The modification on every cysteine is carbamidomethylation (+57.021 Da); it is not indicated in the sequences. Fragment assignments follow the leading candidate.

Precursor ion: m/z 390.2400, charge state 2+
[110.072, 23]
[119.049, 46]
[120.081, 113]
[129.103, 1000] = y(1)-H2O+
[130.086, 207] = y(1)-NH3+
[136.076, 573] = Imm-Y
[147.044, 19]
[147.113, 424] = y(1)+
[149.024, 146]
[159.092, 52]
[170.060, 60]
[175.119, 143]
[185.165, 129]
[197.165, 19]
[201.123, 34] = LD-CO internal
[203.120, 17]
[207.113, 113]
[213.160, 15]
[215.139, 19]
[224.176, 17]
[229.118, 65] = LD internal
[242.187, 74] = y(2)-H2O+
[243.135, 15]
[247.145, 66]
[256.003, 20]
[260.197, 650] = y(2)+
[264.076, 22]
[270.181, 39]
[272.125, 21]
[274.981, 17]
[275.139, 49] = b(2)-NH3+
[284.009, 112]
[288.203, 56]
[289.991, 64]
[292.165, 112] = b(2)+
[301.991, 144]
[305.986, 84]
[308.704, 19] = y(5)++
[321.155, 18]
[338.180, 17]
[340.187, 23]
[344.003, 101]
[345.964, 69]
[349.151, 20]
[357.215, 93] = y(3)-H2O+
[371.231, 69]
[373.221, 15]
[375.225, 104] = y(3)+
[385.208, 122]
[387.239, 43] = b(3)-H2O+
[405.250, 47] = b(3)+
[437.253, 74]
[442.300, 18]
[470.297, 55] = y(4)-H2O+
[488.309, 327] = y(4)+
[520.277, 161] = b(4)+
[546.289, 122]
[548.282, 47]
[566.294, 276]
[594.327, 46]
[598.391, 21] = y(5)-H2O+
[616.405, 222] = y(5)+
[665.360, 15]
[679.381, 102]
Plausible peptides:
- YKLDIK (0.90)
Formula: C37H62N8O10
Calculated mass: 778.4589 Da
Error: +8.4 ppm
Organism: Homo sapiens
Stretches of unproven order: none

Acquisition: Sample from Homo sapiens. Digestion of the proteins employed trypsin. The technique used to fragment the peptides was HCD.